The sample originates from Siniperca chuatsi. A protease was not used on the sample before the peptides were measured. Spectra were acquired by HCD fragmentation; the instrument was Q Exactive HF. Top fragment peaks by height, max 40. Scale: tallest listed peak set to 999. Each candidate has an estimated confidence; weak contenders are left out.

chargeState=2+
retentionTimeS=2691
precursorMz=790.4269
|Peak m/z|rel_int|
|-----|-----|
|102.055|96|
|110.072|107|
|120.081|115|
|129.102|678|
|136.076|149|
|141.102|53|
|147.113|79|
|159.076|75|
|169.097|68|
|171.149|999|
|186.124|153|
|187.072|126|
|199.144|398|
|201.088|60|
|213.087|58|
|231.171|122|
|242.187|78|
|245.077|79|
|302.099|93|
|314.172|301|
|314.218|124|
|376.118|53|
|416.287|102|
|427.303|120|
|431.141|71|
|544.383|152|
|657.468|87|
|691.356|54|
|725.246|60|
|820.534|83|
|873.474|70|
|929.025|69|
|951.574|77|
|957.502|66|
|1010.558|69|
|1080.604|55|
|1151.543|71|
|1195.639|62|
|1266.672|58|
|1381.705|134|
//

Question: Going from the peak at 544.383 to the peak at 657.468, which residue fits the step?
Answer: Gap 113.085: leucine or isoleucine (L/I), residue mass 113.084.

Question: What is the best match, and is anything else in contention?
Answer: VVDADEMYLKGKLV 99%

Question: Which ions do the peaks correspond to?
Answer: 102.055 is immonium E, 136.076 is immonium Y, 159.076 is DA-CO internal, 171.149 is a2, 186.124 is KG internal, 187.072 is DA internal, 199.144 is b2, 231.171 is y2, 242.187 is LK internal, 245.077 is DE internal, 302.099 is DAD internal, 314.172 is b3, 314.218 is KGK internal, 376.118 is DEM internal, 416.287 is y4, 427.303 is LKGK internal, 431.141 is DADE internal, 544.383 is y5, 657.468 is y6, 691.356 is y12++, 820.534 is y7, 951.574 is y8, 1080.604 is y9, 1195.639 is y10, 1266.672 is y11, 1381.705 is y12

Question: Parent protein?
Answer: Fast skeletal muscle myosin heavy chain isoform 2 (G0YU49), residues 40 to 53; number of other genes with the same peptide: 4.

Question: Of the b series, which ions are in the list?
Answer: b2 and b3.